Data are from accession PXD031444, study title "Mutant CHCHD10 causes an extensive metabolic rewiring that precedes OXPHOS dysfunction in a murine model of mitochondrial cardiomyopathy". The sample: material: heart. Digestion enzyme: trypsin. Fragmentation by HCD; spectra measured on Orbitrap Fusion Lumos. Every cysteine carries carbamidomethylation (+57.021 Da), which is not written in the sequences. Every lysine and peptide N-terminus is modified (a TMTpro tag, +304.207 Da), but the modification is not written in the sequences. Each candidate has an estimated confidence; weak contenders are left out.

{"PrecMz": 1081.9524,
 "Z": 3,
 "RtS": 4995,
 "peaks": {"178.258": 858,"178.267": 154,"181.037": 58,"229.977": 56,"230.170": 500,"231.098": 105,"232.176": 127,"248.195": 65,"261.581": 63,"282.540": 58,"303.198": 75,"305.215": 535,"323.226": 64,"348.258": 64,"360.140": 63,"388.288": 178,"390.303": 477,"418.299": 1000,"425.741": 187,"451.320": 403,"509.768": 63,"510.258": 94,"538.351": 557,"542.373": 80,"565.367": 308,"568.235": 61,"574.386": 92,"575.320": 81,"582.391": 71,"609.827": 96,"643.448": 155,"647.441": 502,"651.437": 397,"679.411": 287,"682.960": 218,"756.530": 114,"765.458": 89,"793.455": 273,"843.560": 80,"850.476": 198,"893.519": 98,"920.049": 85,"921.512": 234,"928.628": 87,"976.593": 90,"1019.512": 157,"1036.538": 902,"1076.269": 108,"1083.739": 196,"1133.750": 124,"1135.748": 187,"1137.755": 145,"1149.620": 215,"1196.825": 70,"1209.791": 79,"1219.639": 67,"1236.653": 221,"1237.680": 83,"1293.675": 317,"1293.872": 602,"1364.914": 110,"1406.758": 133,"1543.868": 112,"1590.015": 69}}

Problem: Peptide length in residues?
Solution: It has 22 residues.

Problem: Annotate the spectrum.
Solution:
y1 +K 451.320
y2 +S 538.351
y3 +L 651.437
y4 +K 1083.739
y4 2+ 542.373
y5 +L 1196.825
y6 +P 1293.872
y6 2+ 647.441
y7 +A 1364.914
y7 2+ 682.960
b1 +I 418.299
b2 +F 565.367
b3 +N 679.411
b4 +N 793.455
b5 +G 850.476
b6 +A 921.512
b7 +D 1036.538
b8 +L 1149.620
b9 +S 1236.653
b10 +G 1293.675
b11 +I 1406.758
b7-NH3 1019.512
b9-NH3 1219.639
a1 390.303
a4 765.458
a6 893.519
precursor-NH3 3+ 1076.269
internal TE 231.098
internal TEE 360.140
internal PLK 643.448
internal PLKL 756.530
internal PLKLS 843.560
tag ion 305.215

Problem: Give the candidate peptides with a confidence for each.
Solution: IFNNGADLSGITEENAPLKLSK
Confidence: near certain

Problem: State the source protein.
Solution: Alpha-1-antitrypsin 1-2 (Serpina1b, P22599), residues 329 to 350; number of other genes with the same peptide: 1.

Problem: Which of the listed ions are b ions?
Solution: b1, b2, b3, b4, b5, b6, b7, b8, b9, b10 and b11.

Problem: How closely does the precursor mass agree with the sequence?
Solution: Using the theoretical m/z of 1081.9517, one obtains an error of +0.7 ppm.

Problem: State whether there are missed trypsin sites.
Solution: 1 missed: after K19.